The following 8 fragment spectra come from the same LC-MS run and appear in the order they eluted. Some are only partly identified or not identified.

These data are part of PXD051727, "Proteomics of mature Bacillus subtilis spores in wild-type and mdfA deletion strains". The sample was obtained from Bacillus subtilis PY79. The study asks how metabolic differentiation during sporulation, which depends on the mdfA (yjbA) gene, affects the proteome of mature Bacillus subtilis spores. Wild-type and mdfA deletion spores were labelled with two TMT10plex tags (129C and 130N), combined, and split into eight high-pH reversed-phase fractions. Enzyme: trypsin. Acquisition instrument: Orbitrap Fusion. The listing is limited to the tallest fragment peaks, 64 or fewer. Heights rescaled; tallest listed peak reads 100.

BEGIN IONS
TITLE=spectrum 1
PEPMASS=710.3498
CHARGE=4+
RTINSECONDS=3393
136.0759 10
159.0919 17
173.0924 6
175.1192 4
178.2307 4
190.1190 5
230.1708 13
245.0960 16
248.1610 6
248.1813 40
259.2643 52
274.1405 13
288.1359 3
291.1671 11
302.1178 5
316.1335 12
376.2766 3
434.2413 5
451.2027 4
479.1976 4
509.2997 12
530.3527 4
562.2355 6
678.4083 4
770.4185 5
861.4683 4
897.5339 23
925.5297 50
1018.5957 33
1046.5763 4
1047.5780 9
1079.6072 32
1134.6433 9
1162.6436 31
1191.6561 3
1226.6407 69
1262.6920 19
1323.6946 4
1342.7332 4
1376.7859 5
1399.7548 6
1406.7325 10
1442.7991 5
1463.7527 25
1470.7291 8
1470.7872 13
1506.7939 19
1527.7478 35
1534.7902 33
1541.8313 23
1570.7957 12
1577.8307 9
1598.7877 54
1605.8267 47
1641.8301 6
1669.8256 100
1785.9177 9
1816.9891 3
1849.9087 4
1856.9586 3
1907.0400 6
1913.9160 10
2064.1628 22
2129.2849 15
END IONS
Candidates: unidentified
Neutral mass: 2837.370 Da

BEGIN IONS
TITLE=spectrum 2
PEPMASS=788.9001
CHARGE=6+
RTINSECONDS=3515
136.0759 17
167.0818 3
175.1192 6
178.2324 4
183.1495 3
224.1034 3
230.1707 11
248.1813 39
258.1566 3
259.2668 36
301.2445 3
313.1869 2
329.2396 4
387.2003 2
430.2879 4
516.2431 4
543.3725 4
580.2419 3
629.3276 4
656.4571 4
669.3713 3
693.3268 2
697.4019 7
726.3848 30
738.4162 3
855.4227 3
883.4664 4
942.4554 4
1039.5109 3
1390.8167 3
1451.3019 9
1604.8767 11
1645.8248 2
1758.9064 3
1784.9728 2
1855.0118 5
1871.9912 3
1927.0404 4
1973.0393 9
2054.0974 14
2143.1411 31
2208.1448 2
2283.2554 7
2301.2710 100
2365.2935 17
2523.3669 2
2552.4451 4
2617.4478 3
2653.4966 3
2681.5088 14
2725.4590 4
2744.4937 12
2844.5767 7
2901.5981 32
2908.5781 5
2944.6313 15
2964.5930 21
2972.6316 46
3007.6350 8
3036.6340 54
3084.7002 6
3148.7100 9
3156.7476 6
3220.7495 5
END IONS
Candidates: no reliable match
Neutral mass: 4727.357 Da

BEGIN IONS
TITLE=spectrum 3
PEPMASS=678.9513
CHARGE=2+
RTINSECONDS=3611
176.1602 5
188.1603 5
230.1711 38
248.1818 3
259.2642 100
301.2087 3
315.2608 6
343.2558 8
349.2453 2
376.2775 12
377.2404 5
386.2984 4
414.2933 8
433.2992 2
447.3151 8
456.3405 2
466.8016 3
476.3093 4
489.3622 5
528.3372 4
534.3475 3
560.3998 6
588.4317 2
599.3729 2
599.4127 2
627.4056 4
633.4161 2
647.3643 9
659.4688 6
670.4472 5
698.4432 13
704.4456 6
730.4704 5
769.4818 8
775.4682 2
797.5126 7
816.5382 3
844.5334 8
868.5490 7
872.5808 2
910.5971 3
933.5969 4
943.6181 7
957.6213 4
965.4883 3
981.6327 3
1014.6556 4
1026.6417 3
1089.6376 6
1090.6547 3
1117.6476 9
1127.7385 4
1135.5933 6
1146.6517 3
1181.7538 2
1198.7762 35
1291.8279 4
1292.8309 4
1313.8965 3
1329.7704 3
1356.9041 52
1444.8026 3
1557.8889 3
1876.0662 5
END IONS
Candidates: unknown
Neutral mass: 1355.888 Da
Several fragments fit a peptide of similar m/z: (tmt)-K(tmt)QEIC(cam)IVAVTGK(tmt), charge 3, m/z 678.42; its peaks: y1 = 376.2775, y2 = 433.2992, y3 = 534.3475, y4 = 633.4161, y5 = 704.4456, b3 = 844.5334, b5 = 1117.6476

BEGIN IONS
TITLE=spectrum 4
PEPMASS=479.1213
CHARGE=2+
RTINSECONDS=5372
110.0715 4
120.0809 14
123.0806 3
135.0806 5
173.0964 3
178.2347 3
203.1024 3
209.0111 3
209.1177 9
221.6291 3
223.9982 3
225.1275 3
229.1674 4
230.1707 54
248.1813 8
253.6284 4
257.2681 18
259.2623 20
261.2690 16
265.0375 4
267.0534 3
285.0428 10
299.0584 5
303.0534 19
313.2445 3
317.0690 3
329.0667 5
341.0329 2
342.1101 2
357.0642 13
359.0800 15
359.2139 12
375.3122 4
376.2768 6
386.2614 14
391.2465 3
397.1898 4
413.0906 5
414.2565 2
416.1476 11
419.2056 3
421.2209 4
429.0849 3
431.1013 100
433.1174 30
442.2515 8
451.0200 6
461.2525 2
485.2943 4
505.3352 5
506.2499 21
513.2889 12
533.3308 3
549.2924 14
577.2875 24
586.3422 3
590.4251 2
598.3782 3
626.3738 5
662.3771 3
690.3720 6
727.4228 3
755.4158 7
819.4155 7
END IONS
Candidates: unknown
Neutral mass: 956.228 Da

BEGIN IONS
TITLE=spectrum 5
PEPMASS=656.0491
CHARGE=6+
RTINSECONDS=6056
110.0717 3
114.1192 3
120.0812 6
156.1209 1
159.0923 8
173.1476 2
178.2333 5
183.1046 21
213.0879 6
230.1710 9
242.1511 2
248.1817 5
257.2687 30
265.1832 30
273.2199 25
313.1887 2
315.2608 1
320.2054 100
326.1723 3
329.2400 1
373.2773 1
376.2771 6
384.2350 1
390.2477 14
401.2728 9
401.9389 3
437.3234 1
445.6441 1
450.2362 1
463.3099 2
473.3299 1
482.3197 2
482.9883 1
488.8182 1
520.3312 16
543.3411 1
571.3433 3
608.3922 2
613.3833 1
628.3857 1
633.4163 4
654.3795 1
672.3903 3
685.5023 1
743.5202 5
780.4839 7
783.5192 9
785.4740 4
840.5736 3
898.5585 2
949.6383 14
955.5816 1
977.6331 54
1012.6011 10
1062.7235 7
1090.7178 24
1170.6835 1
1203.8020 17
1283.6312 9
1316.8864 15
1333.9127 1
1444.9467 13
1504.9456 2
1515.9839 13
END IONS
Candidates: no peptide assigned
Neutral mass: 3930.251 Da

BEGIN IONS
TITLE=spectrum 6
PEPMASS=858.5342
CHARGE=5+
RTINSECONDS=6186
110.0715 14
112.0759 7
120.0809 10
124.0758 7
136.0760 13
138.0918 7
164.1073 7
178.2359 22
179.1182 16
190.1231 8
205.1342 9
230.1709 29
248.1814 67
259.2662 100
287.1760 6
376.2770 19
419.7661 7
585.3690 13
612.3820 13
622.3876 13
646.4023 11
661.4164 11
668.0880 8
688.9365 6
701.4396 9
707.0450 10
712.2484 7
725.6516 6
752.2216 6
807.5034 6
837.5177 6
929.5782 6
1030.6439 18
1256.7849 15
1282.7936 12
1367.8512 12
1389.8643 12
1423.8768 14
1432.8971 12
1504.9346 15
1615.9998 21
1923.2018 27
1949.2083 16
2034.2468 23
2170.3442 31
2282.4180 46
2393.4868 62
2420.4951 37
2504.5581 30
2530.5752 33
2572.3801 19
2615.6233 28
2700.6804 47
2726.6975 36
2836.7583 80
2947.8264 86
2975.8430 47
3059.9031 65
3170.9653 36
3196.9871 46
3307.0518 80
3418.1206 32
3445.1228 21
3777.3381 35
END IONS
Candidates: none found
Neutral mass: 4287.635 Da

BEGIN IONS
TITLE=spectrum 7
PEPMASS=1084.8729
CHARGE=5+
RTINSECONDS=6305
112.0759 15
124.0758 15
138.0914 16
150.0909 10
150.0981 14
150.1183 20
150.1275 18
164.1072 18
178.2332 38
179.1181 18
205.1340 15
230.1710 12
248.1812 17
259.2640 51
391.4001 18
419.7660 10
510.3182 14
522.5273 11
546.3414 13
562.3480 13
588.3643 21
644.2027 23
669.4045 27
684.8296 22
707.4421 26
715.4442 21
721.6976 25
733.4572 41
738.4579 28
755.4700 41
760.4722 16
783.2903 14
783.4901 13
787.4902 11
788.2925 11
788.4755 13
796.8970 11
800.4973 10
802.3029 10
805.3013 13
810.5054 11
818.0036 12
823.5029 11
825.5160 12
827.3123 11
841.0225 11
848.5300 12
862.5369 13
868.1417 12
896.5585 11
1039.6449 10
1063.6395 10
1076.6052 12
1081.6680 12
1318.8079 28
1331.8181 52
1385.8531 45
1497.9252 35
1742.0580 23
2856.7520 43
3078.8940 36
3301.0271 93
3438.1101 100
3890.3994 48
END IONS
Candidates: unknown
Neutral mass: 5419.328 Da

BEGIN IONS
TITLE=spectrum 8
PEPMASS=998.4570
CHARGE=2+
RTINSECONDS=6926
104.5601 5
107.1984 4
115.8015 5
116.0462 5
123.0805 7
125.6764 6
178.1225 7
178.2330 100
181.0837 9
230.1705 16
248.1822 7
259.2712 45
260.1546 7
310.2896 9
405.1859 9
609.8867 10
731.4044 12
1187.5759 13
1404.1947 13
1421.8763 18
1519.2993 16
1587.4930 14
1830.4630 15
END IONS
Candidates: unassigned
Neutral mass: 1994.899 Da